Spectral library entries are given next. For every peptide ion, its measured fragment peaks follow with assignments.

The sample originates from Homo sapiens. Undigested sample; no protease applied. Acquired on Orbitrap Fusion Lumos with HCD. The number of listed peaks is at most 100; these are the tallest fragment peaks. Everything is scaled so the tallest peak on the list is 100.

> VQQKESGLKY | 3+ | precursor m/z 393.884
110.071 11
112.087 3
113.071 3
116.071 3
117.102 6
119.049 3
120.081 20
127.086 6
129.066 3
129.102 100
130.086 4
131.081 4
132.102 3
136.076 37 Imm-Y
139.087 3
141.066 3
143.118 4
145.097 6
147.113 5
150.027 2
155.081 6
159.076 4
165.055 11
166.086 2
173.092 6
175.119 8
178.216 2
181.097 3
182.081 18 y1
184.108 2
185.092 4
195.076 2
195.113 3
197.129 4
201.123 4
211.108 5 b2-NH3
212.103 3
212.139 4
222.124 3
225.098 3
228.134 5 b2
239.114 4
239.150 8
240.098 3
240.134 15 internal SGL-H2O
242.186 4
257.160 5
258.145 3 internal SGL
270.191 3
274.104 3 internal ESG
278.680 3
310.176 15 y2
348.225 3
349.189 2
350.686 3 b6++
351.167 4
362.680 4
365.242 2
371.888 3
373.228 3
403.200 3
411.849 3
441.246 4
444.248 3
445.252 6
454.260 2
458.299 3
459.301 4
467.753 3 y8-H2O++
468.250 5 y8-NH3++
479.226 3
480.283 2 y4
497.235 3
497.274 3
515.283 4
516.288 9
523.770 3
524.267 3
531.783 11 y9-H2O++
532.276 11 y9-NH3++
534.267 3
556.354 6
567.313 7 y5
585.311 4
598.323 3
599.333 3
603.322 8
612.371 7
613.374 16
625.331 4
626.319 2
656.358 3
696.358 3 y6
700.367 2 b6
714.423 3
726.381 3
736.358 3
753.387 8
810.410 3
824.451 3 y7
Chance of being right: 0.99

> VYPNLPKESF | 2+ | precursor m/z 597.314
110.071 3
115.087 3
120.081 11 Imm-F
129.102 17
136.076 55 Imm-Y
149.023 7
150.556 2
150.570 5
150.579 4
165.055 2
166.086 12 y1
167.081 4
173.128 3
182.081 5
183.149 2
184.108 4 internal PN-CO
185.092 2
195.076 2
200.139 2 internal NL-CO
201.123 2
207.112 2
212.103 42 internal PN
223.108 2
226.119 3
226.155 16 internal PK
227.175 3
228.134 2 internal NL
229.118 2
235.144 67 a2
253.118 9 y2
260.197 2
263.139 14 b2
280.165 3
295.166 3
297.192 2
304.159 2 y5++
325.187 24 internal PNL
333.944 5
337.188 3 internal PKE-H2O
339.240 2 internal LPK
355.197 8 internal PKE
375.196 2
375.766 2
382.161 2 y3
383.708 6
392.714 2
436.772 3
442.228 6 internal PKES
447.788 3
448.731 2
457.245 4 y8-H2O++
457.735 8 y8-NH3++
463.949 3
466.248 78 y8++
468.280 3 internal LPKE
476.318 2
481.960 4
484.251 4
499.300 2
504.277 2
510.256 4 y4
518.302 4
521.954 11
532.305 4
539.965 11
547.778 5 y9++
548.282 6 y9++ 13C
548.339 3
550.336 4 internal PNLPK
569.343 6
570.374 13
579.961 2
582.324 3
589.299 6 y5-H2O
607.309 100 y5
620.308 2
651.383 2
659.370 3
661.368 7
662.359 3
669.360 3
679.378 13 internal PNLPKE
690.391 3
714.415 3
720.393 31 y6
733.393 3
748.402 2
749.384 5
766.412 11
784.420 2
826.465 3
834.435 24 y7
845.407 2
872.535 3
891.427 3
900.529 3
913.478 2 y8-H2O
914.468 3 y8-NH3
931.489 62 y8
962.493 2
Chance of being right: 0.99